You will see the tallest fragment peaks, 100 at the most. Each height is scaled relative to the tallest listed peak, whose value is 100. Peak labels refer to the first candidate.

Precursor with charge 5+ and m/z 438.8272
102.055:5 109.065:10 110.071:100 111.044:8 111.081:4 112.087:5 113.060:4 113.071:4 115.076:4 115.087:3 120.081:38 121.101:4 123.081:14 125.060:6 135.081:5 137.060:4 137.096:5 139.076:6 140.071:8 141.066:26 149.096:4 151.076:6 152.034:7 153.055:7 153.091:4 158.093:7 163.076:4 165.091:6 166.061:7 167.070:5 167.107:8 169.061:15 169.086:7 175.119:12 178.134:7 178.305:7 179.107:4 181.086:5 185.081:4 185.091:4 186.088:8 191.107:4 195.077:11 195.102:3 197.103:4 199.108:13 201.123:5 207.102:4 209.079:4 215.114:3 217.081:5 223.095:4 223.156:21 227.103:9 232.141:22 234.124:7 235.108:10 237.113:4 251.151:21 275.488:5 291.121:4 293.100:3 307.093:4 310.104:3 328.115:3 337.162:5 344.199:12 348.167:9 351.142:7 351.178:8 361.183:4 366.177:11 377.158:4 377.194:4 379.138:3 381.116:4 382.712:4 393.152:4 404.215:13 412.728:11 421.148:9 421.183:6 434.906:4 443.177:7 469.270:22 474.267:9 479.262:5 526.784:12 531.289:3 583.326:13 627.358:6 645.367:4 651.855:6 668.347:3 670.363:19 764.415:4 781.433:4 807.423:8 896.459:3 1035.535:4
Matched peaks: {"175.12": "y1", "232.14": "y2", "361.18": "y3", "474.27": "y4", "344.20": "y6++", "412.73": "y7++", "275.49": "y7+++", "469.27": "y8++", "526.78": "y9++", "583.33": "y10++", "651.86": "y11++", "434.91": "y11+++", "186.09": "b2", "215.11": "y2-NH3", "670.36": "y6-NH3", "807.42": "y7-NH3", "404.22": "y7-NH3++", "1035.54": "y9-NH3", "169.06": "b2-NH3", "158.09": "a2", "199.11": "internal PE-CO", "217.08": "internal TD", "223.16": "internal LH-CO", "227.10": "internal PE", "251.15": "internal LH", "366.18": "internal HLD", "443.18": "internal PETD", "479.26": "internal LHLD", "102.06": "E immonium", "110.07": "H immonium", "112.09": "R-NH3 immonium", "120.08": "F immonium"}
Rank 1: ANPETDFLHLDIHGRLEGR
Est. probability: 99%
Elemental formula: C95H148N30O30
Bonds covered: 11 of 18
Observed mass: 2189.100 Da

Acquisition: Material from Scylla paramamosain was analysed. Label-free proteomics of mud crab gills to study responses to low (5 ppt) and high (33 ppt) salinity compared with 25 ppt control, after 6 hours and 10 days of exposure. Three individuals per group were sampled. Digestion enzyme: trypsin. Which instrument and fragmentation? Orbitrap Fusion Lumos and HCD.